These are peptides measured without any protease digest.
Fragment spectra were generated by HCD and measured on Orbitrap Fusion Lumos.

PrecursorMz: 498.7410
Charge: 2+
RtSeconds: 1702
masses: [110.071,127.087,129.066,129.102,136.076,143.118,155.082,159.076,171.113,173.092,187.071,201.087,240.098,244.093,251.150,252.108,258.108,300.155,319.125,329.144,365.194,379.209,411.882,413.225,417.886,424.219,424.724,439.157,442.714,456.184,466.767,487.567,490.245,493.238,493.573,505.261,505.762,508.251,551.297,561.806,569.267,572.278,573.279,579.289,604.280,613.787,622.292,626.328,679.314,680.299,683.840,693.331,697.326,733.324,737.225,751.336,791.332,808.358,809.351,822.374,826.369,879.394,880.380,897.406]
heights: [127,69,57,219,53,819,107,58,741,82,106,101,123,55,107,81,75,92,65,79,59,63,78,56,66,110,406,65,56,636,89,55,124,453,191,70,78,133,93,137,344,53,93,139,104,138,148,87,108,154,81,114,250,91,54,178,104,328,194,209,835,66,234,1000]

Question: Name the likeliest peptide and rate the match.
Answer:
1) VAEQLHNEG (99%)

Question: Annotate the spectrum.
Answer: imm. H (110.07), a2 (143.12), b2 (171.11), AE-28 internal (173.09), y2-18 (187.07), AE internal (201.09), EQ-18 internal (240.10), NE internal (244.09), LH internal (251.15), HN internal (252.11), EQ internal (258.11), b3 (300.16), y3 (319.13), AEQ internal (329.14), LHN internal (365.19), QLH internal (379.21), y4-17 (439.16), y4 (456.18), EQLH internal (508.25), y5 (569.27), y6-18 (679.31), y6-17 (680.30), y6 (697.33), y7-18 (808.36), y7 (826.37), y8-18 (879.39), y8-17 (880.38), y8 (897.41)